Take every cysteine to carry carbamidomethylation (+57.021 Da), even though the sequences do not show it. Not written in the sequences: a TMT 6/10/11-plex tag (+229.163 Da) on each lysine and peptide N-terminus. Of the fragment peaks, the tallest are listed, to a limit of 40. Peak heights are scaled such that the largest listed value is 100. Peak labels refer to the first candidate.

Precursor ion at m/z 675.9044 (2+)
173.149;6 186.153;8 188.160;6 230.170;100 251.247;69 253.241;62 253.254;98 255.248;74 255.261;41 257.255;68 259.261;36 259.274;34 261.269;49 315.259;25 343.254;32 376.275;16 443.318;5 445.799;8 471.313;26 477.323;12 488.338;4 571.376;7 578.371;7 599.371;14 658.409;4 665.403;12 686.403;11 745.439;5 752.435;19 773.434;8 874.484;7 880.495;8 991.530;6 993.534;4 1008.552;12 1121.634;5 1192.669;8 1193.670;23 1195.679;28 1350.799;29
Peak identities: 376.275 y1 +K, 477.323 y2 +T, 578.371 y3 +T, 665.403 y4 +S, 752.435 y5 +S, 880.495 y6 +Q, 1008.552 y7 +Q, 343.254 b1 +L, 471.313 b2 +Q, 599.371 b3 +Q, 686.403 b4 +S, 773.434 b5 +S, 874.484 b6 +T, 991.530 y7-NH3, 315.259 a1, 443.318 a2, 571.376 a3, 658.409 a4, 745.439 a5, 1350.799 p, 230.170 cleaved tag
Match: LQQSSTTK (99%)
Modified residues: only the fixed ones
Molecular formula: C52[13C]8H105N13[15N]2O19
Monoisotopic mass: 1349.7920 Da
Precursor error: +1.6 ppm
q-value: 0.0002
From protein: Ribonucleoside-diphosphate reductase subunit M1 (MGAL_10B016228, A0A8B6FGC7)
Location: 395-402
Observed mass: 1349.794 Da
Order not shown by the fragments: none

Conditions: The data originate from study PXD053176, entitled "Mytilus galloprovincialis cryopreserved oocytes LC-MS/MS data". Taxonomy: Mytilus galloprovincialis. Sample details: material: oocytes; multiplexed conditions: seawater control, DMSO 1.5 M, ethylene glycol 1.5 M, each cryoprotectant with flash freezing or monitored slow freezing; fraction: 5. Peptides were produced with trypsin as the protease. For these measurements the instrument was LTQ Orbitrap Elite.